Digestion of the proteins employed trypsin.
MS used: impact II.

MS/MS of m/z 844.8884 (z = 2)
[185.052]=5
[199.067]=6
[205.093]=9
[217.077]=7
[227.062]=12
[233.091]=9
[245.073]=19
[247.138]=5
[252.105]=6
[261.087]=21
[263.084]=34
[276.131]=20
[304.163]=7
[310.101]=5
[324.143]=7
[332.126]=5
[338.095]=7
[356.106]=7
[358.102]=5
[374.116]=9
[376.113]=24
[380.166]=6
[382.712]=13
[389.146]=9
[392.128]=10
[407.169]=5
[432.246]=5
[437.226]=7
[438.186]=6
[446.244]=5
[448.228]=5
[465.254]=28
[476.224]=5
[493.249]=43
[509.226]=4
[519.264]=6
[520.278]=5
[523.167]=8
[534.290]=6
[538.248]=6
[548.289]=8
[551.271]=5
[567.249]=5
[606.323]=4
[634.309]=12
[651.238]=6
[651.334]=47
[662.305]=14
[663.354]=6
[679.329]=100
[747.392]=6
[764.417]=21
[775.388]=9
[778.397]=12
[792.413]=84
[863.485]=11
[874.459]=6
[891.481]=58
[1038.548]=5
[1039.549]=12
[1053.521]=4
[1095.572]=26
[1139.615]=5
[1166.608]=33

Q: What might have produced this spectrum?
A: LGANHWIVFGAMEDE
How sure: high

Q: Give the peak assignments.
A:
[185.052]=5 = unassigned
[199.067]=6 = unassigned
[205.093]=9 = unassigned
[217.077]=7 = unassigned
[227.062]=12 = unassigned
[233.091]=9 = unassigned
[245.073]=19 = y2-H2O
[247.138]=5 = unassigned
[252.105]=6 = unassigned
[261.087]=21 = unassigned
[263.084]=34 = y2
[276.131]=20 = unassigned
[304.163]=7 = int VFG
[310.101]=5 = unassigned
[324.143]=7 = int HW
[332.126]=5 = int AME
[338.095]=7 = unassigned
[356.106]=7 = unassigned
[358.102]=5 = unassigned
[374.116]=9 = y3-H2O
[376.113]=24 = int MED
[380.166]=6 = int GANH
[382.712]=13 = unassigned
[389.146]=9 = int GAME
[392.128]=10 = y3
[407.169]=5 = unassigned
[432.246]=5 = unassigned
[437.226]=7 = int HWI
[438.186]=6 = int NHW
[446.244]=5 = b8++
[448.228]=5 = unassigned
[465.254]=28 = a5
[476.224]=5 = b5-NH3
[493.249]=43 = b5
[509.226]=4 = int ANHW
[519.264]=6 = unassigned
[520.278]=5 = unassigned
[523.167]=8 = y4
[534.290]=6 = unassigned
[538.248]=6 = unassigned
[548.289]=8 = b10++
[551.271]=5 = int NHWI
[567.249]=5 = unassigned
[606.323]=4 = unassigned
[634.309]=12 = unassigned
[651.238]=6 = unassigned
[651.334]=47 = a6
[662.305]=14 = b6-NH3
[663.354]=6 = unassigned
[679.329]=100 = b6
[747.392]=6 = unassigned
[764.417]=21 = a7
[775.388]=9 = b7-NH3
[778.397]=12 = unassigned
[792.413]=84 = b7
[863.485]=11 = a8
[874.459]=6 = b8-NH3
[891.481]=58 = b8
[1038.548]=5 = b9
[1039.549]=12 = unassigned
[1053.521]=4 = unassigned
[1095.572]=26 = b10
[1139.615]=5 = unassigned
[1166.608]=33 = b11